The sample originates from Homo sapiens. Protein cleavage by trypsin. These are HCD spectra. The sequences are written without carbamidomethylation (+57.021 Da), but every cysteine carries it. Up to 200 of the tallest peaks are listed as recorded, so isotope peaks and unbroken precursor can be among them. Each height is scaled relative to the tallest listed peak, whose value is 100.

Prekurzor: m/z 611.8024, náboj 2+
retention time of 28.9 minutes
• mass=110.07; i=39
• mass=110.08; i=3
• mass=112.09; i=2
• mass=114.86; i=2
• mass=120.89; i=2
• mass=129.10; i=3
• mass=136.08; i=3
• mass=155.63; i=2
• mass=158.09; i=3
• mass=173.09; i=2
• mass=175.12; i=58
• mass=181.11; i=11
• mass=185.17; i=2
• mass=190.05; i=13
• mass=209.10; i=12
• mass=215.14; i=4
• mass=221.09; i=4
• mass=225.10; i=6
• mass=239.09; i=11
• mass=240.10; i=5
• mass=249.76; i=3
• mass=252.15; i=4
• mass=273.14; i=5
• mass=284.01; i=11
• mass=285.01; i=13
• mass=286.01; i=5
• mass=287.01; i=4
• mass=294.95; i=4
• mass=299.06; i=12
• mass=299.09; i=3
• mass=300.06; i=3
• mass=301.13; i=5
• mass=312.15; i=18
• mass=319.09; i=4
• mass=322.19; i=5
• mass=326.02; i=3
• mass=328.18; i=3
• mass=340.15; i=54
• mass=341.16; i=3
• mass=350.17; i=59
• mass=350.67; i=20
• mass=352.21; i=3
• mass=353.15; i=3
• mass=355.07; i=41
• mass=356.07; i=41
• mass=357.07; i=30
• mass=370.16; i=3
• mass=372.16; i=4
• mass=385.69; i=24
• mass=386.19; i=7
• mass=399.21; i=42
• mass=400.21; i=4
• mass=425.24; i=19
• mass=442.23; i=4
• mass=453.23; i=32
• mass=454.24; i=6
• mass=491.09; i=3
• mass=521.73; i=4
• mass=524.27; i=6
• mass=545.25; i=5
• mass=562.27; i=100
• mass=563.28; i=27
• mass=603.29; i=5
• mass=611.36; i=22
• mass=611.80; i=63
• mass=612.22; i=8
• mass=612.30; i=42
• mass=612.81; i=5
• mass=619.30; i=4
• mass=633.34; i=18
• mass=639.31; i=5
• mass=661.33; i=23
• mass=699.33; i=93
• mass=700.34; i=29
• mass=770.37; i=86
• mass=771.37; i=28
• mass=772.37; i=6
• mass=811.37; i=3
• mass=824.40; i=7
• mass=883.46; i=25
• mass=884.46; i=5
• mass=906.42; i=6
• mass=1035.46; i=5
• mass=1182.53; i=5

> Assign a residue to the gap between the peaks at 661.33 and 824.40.
For a gap of 163.07, the match is tyrosine (Y), with residue mass 163.06.

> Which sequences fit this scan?
(-17.03)-QEVLAHYSHR, 99%

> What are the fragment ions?
immonium H = 110.07, immonium R-NH3 = 112.09, immonium Y = 136.08, y1-NH3 = 158.09, y1 = 175.12, int AH-CO = 181.11, int AH = 209.10, int SH = 225.10, int HY-CO = 273.14, int HY = 301.13, a3 = 312.15, int LAH = 322.19, b3 = 340.15, y5++ = 350.17, y5++ isotope = 350.67, y6++ = 385.69, y6++ isotope = 386.19, y3 = 399.21, y3 isotope = 400.21, a4 = 425.24, y7++ = 442.23, b4 = 453.23, b4 isotope = 454.24, b5 = 524.27, y4-NH3 = 545.25, y4 = 562.27, y4 isotope = 563.28, parent-NH3++ = 603.29, parent++ = 611.80, parent++ isotope = 612.30, parent++ 2nd isotope = 612.81, a6 = 633.34, b6 = 661.33, y5 = 699.33, y5 isotope = 700.34, y6 = 770.37, y6 isotope = 771.37, y6 2nd isotope = 772.37, b7 = 824.40, y7 = 883.46, y7 isotope = 884.46

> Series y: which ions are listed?
y1, y3, y4, y5, y6 and y7.

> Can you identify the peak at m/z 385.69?
The peak at m/z 385.69 belongs to y6++, i.e. the last 6 residues (AHYSHR), charge 2+.

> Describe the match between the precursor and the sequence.
The deviation from the calculated m/z of 611.8018 is +1.0 ppm.